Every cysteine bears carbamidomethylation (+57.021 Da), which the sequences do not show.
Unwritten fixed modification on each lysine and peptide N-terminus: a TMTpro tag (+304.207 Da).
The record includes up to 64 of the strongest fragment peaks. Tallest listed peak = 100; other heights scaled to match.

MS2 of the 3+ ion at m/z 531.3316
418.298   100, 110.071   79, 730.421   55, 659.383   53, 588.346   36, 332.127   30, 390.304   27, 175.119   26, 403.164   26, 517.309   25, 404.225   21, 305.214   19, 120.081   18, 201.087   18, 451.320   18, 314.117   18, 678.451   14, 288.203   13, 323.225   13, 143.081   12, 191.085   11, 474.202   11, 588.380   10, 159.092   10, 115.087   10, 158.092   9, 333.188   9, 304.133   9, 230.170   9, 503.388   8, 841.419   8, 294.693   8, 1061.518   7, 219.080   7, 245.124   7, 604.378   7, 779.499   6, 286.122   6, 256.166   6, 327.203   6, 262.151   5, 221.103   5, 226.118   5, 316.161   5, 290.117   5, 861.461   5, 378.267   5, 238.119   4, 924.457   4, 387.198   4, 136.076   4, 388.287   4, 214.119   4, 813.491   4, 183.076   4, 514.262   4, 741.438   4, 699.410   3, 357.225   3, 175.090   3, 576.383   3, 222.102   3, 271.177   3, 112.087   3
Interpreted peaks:
  451.320 y1
  588.380 y2
  294.693 y2^2
  813.491 y4
  418.298 b1
  678.451 b3
  779.499 b4
  699.410 y3-NH3
  390.304 a1
  503.388 a2
  110.071 imm(H)
  120.081 imm(F)
  305.214 tag ion
ID: LLFTPQHK
Reliability: 95%
Mods: only the fixed ones
Theoretical neutral mass: 1590.9743 Da
Share of listed intensity explained: 36%
Bonds covered: 5 of 7
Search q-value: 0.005
Protein: Fermitin family homolog 1 (FERMT1, Q9BQL6)
Residues: 88-95
Protein's organism: Homo sapiens

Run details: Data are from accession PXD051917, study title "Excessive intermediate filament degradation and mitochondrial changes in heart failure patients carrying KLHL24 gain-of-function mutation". Biological source: Homo sapiens. Protein cleavage by trypsin. Which instrument and fragmentation? Orbitrap Exploris 480 and HCD.